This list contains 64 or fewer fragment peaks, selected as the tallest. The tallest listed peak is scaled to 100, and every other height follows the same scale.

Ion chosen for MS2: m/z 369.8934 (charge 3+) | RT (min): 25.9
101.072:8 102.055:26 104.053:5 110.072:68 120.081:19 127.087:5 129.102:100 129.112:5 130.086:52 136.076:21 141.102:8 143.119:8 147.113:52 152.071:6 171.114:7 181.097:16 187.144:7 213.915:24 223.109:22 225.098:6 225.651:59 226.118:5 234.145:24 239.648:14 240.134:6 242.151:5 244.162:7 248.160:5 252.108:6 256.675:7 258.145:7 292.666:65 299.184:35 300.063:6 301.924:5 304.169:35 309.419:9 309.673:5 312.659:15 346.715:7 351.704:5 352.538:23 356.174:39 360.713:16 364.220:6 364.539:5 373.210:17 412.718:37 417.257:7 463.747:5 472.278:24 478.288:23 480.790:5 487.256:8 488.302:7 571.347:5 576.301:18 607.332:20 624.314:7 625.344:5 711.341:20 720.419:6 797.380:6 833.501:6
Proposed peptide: ARLHEILQK
Match confidence: probable, 95%
Formula: C49H86N16O13
Explained intensity: 43%
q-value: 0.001
Protein's organism: Mus musculus
Precursor neutral mass: 1106.658 Da
Matched peaks: {"y1": 147.113, "b4": 478.288, "b4++": 239.648, "b5": 607.332, "b5++": 304.169, "b6": 720.419, "b6++": 360.713, "b7": 833.501, "b7++": 417.257, "y1-H2O": 129.102, "y1-NH3": 130.086, "y2-NH3": 258.145, "b6-H2O++": 351.704, "b8-H2O++": 472.278, "precursor-NH3+++": 364.220, "Imm-Q": 101.072, "Imm-E": 102.055, "Imm-H": 110.072, "Imm-R": 129.112}

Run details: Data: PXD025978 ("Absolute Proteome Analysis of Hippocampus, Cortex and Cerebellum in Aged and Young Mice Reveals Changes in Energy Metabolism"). Sampled organism(s): Mus musculus. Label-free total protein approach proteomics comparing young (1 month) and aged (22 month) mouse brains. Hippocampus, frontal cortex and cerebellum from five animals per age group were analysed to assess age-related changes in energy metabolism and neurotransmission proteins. Recorded for this sample: strain: C57BL/10J; extract: SDS lysate, MED FASP LysC and trypsin digest. Enzyme used for proteolysis: trypsin. MS2 spectra: HCD, acquired on Q Exactive HF.